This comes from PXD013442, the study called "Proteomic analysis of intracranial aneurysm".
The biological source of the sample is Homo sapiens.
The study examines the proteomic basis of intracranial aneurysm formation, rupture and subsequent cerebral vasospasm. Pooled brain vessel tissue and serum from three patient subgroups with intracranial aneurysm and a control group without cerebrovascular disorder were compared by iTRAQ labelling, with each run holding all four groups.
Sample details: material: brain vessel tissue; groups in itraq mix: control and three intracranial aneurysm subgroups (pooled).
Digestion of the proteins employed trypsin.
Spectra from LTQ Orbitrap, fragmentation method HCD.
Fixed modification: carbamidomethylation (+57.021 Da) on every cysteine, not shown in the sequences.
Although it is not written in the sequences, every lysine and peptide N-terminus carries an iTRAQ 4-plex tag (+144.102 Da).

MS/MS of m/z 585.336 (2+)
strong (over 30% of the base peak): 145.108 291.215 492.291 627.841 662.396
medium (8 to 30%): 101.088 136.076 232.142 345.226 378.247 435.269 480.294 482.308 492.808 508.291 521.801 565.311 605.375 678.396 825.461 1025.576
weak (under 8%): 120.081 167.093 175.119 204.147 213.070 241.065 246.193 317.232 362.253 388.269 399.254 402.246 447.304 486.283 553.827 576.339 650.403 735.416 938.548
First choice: SLYGLGGSK
Conf.: fairly high, 90%
Modifications: only the fixed ones | Chemical formula: C47[13C]6H88N12[15N]2O15 | Theoretical neutral mass: 1168.6696 Da | Backbone bonds with an ion: 8 of 8 | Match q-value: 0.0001 | Measured neutral mass: 1168.657 Da
Identified fragments: 136.076 [imm(Y)], 145.108 [whole tag], 204.147 [a1+], 232.142 [b1+], 291.215 [y1+], 317.232 [a2+], 345.226 [b2+], 378.247 [y2+], 435.269 [y3+], 480.294 [a3+], 492.291 [y4+], 508.291 [b3+], 565.311 [b4+], 576.339 [precursor-H2O++], 605.375 [y5+], 650.403 [a5+], 662.396 [y6+], 678.396 [b5+], 735.416 [b6+], 825.461 [y7+], 938.548 [y8+]